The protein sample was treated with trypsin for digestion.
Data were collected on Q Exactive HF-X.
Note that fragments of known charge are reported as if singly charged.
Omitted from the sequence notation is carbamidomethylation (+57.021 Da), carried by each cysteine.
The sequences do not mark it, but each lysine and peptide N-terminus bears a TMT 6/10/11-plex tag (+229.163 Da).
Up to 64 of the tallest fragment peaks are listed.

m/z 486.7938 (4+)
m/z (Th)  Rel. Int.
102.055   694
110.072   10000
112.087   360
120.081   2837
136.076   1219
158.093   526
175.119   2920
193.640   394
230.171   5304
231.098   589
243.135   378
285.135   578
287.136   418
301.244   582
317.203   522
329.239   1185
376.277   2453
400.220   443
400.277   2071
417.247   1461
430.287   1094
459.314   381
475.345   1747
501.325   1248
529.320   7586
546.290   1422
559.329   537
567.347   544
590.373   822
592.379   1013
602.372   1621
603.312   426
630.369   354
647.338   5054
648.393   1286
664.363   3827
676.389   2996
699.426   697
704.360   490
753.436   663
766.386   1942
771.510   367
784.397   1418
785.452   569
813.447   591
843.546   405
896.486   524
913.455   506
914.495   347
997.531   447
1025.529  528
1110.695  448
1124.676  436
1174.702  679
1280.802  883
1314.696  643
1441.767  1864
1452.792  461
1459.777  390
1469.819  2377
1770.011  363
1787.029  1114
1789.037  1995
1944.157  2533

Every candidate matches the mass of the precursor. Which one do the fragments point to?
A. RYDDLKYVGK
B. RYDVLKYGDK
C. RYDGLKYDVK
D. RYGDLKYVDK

Candidate C, RYDGLKYDVK. b and y ions with a match: 5 for A, 4 for B, 9 for C and 5 for D.

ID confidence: 99%
Explained peaks: 112.09 [Imm-R-NH3]; 136.08 [Imm-Y]; 193.64 [b1++]; 230.17 [intact tag]; 376.28 [y1]; 475.35 [y2]; 590.37 [y3]; 647.34 [b3-NH3]; 664.36 [b3]; 704.36 [b4-NH3]; 753.44 [y4]; 1110.70 [y5]; 1174.70 [b6-NH3]; 1280.80 [y7]; 1452.79 [b8-NH3]; 1469.82 [b8]; 1944.16 [precursor]